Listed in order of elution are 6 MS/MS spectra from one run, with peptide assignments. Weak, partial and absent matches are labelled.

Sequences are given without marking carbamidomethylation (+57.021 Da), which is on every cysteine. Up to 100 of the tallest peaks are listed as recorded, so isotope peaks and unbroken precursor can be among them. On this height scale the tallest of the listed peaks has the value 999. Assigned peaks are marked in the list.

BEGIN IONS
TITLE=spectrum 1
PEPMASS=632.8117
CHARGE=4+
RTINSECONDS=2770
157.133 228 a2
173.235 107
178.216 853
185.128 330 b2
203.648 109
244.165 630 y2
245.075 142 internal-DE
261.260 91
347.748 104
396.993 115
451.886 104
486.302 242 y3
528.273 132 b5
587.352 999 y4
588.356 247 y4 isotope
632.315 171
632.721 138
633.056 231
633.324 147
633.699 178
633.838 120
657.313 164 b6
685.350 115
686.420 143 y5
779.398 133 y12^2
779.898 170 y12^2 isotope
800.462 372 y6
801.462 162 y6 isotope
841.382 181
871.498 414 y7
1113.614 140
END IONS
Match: LAVDEEENADNNTK(+114.04)ANVTK(+114.04)PK
ID confidence: strong, 90%

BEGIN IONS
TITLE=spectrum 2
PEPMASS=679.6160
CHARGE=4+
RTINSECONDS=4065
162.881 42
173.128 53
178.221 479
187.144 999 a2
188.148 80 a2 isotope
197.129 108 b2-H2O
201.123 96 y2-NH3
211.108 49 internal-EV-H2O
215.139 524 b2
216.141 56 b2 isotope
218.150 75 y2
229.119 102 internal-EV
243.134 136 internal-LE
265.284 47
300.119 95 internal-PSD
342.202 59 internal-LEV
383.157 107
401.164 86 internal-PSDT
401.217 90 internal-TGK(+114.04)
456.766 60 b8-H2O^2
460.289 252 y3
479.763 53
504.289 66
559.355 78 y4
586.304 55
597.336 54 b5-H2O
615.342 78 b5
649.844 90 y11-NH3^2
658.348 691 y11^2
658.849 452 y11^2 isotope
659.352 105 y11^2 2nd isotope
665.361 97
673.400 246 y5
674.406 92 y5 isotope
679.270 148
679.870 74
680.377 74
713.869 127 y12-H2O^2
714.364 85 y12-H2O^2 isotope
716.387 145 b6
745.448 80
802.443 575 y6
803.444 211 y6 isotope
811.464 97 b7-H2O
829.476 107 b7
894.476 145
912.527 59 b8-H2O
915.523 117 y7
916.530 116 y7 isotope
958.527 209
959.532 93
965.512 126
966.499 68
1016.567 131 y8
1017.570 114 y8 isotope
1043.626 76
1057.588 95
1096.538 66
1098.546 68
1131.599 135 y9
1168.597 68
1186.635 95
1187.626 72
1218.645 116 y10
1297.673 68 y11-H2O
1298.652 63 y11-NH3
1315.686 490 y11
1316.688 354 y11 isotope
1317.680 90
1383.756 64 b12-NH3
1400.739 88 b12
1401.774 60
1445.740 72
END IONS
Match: TLTGK(+114.04)TITLEVEPSDTIENVK(+114.04)AK
ID confidence: strong, 90%

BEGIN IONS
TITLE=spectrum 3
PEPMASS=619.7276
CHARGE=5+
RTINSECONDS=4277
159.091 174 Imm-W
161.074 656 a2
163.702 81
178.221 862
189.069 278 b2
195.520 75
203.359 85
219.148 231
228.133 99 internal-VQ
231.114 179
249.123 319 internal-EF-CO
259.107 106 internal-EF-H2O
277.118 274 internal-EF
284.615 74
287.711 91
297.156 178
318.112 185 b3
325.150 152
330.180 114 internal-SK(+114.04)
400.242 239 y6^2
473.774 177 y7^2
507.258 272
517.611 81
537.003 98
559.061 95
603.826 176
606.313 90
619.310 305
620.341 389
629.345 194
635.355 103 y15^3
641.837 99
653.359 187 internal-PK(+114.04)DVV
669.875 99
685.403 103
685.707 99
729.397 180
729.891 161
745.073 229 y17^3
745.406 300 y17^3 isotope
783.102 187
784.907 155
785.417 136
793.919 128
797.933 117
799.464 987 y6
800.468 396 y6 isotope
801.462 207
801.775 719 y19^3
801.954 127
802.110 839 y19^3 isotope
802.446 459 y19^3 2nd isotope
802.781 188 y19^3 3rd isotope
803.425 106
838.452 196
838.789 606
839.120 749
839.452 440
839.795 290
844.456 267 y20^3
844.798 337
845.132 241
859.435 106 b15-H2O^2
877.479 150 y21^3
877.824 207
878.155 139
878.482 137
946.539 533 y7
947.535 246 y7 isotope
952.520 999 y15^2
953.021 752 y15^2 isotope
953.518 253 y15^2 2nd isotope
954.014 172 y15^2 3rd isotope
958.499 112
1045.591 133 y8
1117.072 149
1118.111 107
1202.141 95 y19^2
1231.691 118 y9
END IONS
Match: GMEFVQGLSK(+114.04)PGRPHQWVFPK(+114.04)DVVK
ID confidence: very weak, 20%
Lower-ranked matches: GMEFVQGLSK(+114.04)PGRPHQWVFPKDVVK(+114.04) - very weak, 15%

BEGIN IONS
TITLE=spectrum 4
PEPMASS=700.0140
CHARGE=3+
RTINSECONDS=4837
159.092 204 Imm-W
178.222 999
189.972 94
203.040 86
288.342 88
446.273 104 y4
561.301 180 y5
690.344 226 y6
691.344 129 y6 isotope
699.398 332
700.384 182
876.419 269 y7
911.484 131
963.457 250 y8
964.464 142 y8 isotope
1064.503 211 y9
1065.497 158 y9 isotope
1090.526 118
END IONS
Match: NEK(+114.04)GLLTYTSWEDALSR via the M+1 peak
ID confidence: strong, 90%

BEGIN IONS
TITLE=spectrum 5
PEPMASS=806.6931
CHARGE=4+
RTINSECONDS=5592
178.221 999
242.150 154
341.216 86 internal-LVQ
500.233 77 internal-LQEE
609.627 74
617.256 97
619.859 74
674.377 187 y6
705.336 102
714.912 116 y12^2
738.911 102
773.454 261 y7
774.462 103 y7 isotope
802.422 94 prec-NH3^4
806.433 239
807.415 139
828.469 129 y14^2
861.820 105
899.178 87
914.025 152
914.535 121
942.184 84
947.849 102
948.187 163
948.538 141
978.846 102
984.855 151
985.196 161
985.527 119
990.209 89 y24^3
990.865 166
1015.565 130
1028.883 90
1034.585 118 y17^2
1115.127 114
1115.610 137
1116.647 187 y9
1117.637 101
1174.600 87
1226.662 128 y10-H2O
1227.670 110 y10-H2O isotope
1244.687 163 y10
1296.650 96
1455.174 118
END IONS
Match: AALQEELQLCK(+114.04)GLVQALQTK(+114.04)VTQQGLK
ID confidence: very weak, 35%

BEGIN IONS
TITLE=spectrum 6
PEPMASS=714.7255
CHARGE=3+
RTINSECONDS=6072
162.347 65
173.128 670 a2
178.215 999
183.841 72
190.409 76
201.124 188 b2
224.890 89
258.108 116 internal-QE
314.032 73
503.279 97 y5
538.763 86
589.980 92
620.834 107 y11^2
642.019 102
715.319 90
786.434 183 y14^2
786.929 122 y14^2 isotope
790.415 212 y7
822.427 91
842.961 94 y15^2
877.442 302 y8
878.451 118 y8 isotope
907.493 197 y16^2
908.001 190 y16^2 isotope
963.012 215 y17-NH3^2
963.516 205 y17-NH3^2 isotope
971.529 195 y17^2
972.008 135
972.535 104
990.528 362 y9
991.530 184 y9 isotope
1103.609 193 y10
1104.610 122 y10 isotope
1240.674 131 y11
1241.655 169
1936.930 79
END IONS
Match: SLQELFLAHILSPW(+3.99)GAEVK
ID confidence: strong, 85%

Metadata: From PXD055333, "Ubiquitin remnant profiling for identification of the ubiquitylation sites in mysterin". The sample derives from Homo sapiens. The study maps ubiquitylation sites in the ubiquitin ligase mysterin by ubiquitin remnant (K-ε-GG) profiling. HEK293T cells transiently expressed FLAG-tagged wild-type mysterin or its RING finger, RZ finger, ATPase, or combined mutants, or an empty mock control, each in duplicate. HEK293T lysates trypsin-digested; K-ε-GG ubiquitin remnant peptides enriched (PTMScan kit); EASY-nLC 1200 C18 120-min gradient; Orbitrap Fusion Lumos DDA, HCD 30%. Recorded for this sample: strain: HEK293T; material: cells; genotype: mysterin RZ finger mutant (H4509A) overexpression; extract: K-ε-GG ubiquitin remnant peptide enrichment. The digest was prepared with trypsin. Acquisition details: instrument Orbitrap Fusion Lumos, fragmentation HCD.